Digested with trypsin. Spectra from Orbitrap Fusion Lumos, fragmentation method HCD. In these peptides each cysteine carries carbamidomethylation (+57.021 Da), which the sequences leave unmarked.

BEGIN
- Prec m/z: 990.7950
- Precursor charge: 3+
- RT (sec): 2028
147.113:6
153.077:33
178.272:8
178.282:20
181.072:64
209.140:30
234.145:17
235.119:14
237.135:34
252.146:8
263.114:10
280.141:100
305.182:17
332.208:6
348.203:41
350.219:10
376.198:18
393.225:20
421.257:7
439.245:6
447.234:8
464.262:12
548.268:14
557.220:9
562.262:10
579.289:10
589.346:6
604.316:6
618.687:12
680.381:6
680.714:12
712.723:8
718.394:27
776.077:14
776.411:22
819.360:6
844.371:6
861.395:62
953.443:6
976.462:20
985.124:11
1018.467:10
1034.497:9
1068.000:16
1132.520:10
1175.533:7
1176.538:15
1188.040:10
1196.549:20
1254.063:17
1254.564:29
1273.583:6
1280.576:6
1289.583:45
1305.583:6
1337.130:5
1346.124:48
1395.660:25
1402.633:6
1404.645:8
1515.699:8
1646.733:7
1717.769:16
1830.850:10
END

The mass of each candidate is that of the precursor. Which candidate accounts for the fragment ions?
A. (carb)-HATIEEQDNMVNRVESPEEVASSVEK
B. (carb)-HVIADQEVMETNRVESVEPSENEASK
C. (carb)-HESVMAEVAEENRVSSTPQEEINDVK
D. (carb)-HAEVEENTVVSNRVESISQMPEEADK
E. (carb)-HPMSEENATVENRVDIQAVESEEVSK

B. Matched b and y ions stand at 3 for A, 21 for B, 4 for C, 4 for D and 5 for E.

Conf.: fairly confident, 90%
Interpreted peaks: 147.113 (y_1), 234.145 (y_2), 305.182 (y_3), 548.268 (y_5), 861.395 (y_8), 1176.538 (y_11), 1305.583 (y_12), 1404.645 (y_13), 1018.467 (y_18(2+)), 1068.000 (y_19(2+)), 1132.520 (y_20(2+)), 1196.549 (y_21(2+)), 1254.063 (y_22(2+)), 1289.583 (y_23(2+)), 1346.124 (y_24(2+)), 1395.660 (y_25(2+)), 181.072 (b_1), 280.141 (b_2), 393.225 (b_3), 464.262 (b_4), 579.289 (b_5), 844.371 (y_8-NH3), 1188.040 (y_21-NH3(2+)), 1280.576 (y_23-H2O(2+)), 1337.130 (y_24-H2O(2+)), 819.360 (b_7-NH3), 153.077 (a_1), 252.146 (a_2), 985.124 (precursor-NH3(3+)), 557.220 (internal PSENE), 1254.564 (y_22(2+) isotope)